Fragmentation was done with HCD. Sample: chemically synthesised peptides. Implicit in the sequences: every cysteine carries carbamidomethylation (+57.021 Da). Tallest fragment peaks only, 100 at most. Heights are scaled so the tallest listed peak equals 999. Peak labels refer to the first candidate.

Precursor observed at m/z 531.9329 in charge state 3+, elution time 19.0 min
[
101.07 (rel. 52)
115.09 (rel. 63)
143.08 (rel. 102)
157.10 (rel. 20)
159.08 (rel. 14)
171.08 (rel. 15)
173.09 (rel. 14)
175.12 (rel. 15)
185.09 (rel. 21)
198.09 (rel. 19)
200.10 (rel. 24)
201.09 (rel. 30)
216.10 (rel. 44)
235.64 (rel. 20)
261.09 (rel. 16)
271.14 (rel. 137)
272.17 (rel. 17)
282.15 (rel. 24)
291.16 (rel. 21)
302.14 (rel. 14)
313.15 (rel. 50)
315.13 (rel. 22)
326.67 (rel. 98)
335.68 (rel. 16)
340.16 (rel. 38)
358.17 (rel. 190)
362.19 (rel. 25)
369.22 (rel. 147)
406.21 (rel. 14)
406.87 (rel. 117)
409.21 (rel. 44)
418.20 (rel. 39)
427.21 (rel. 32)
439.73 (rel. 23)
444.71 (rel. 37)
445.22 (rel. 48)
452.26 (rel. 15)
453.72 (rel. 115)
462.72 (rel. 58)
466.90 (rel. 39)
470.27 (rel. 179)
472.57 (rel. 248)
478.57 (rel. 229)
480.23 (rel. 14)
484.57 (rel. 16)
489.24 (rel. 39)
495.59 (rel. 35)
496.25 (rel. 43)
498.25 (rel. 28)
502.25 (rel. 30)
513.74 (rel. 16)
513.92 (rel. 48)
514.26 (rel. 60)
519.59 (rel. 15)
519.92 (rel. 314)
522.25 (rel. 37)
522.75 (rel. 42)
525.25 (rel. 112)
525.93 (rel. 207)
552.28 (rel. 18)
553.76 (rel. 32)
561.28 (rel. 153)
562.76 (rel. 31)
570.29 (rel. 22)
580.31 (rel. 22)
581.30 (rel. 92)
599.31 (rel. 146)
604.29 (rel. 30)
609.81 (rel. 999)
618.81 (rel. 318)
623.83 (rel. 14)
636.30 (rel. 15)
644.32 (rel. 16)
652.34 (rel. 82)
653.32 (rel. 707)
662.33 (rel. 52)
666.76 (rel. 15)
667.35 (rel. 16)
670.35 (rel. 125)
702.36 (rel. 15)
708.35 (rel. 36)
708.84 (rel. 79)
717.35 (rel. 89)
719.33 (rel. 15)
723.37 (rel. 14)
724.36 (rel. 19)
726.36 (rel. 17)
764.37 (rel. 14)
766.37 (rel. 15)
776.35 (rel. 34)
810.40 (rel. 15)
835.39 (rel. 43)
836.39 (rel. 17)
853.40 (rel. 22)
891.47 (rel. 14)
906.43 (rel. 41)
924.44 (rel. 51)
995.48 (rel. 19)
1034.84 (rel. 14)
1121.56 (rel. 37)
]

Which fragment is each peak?
175.12 → y1 +R
272.17 → y2 +P
369.22 → y3 +P
470.27 → y4 +T
235.64 → y4++
599.31 → y5 +E
670.35 → y6 +A
335.68 → y6++
570.29 → y11++
618.81 → y12++ +P
662.33 → y13++ +S
726.36 → y14++ +Q
484.57 → y14+++
143.08 → b2 +AA
271.14 → b3 +Q
358.17 → b4 +S
552.28 → b6 +PP
766.37 → b8 +VD
853.40 → b9 +S
924.44 → b10 +A
995.48 → b11 +A
452.26 → y4-H2O
581.30 → y5-H2O
291.16 → y5-H2O++
652.34 → y6-H2O
653.32 → y6-NH3
326.67 → y6-H2O++
724.36 → y7-NH3
362.19 → y7-H2O++
1121.56 → y11-H2O
561.28 → y11-H2O++
609.81 → y12-H2O++
717.35 → y14-H2O++
340.16 → b4-H2O
835.39 → b9-H2O
906.43 → b10-H2O
115.09 → a2
525.93 → parent-H2O+++
157.10 → internal-SP-CO
159.08 → internal-SA
173.09 → internal-AE-CO
185.09 → internal-SP
198.09 → internal-QS-H2O
200.10 → internal-AQ
201.09 → internal-AE
216.10 → internal-QS
302.14 → internal-VDS
313.15 → internal-QSP
409.21 → internal-PPVD
101.07 → imm Q

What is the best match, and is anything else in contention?
AAQSPPVDSAAETPPR
Assignment confidence: confident, 99%
Could also be: n/a